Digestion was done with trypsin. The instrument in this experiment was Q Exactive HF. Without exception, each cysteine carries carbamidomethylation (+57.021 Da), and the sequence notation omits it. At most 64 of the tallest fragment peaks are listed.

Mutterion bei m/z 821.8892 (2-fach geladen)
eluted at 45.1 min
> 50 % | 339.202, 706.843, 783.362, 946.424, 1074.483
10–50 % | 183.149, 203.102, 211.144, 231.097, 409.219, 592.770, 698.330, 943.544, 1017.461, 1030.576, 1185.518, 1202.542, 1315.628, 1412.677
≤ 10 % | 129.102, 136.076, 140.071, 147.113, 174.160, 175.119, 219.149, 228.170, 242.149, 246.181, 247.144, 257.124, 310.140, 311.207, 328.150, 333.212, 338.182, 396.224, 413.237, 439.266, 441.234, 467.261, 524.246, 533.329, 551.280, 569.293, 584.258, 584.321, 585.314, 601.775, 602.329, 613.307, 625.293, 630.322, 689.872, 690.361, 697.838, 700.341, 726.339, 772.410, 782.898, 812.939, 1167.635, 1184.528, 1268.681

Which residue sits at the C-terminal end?
R, that is, arginine.

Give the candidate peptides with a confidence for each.
1. TEPLQGAYGTTDAYR [very strong, 99%]

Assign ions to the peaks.
y(1) = 175.119 | y(2) = 338.182 | y(3) = 409.219 | y(4) = 524.246 | y(5) = 625.293 | y(6) = 726.339 | y(7) = 783.362 | y(8) = 946.424 | y(9) = 1017.461 | y(10) = 1074.483 | y(11) = 1202.542 | y(11)^2+ = 601.775 | y(12) = 1315.628 | y(13) = 1412.677 | y(13)^2+ = 706.843 | b(2) = 231.097 | b(3) = 328.150 | b(4) = 441.234 | b(5) = 569.293 | y(11)-18 = 1184.528 | y(11)-17 = 1185.518 | y(11)-18^2+ = 592.770 | y(13)-18^2+ = 697.838 | y(13)-17^2+ = 698.330 | b(3)-18 = 310.140 | b(5)-18 = 551.280 | a(2) = 203.102 | a(4) = 413.237 | internal PL-28 = 183.149 | internal PL = 211.144 | internal LQ = 242.149 | internal QGA = 257.124 | internal PLQ = 339.202 | internal PLQG = 396.224 | internal PLQGA = 467.261 | internal PLQGAY = 630.322 | immonium Y = 136.076
Further peaks fit a co-eluting peptide: VFQTHSPVVDSISVK [z=2] - y(1) = 147.113 | y(2) = 246.181 | b(2) = 247.144 | y(3) = 333.212 | y(5) = 533.329 | b(5) = 613.307 | b(6) = 700.341 | y(9) = 943.544 | y(10) = 1030.576 | y(11) = 1167.635 | y(12) = 1268.681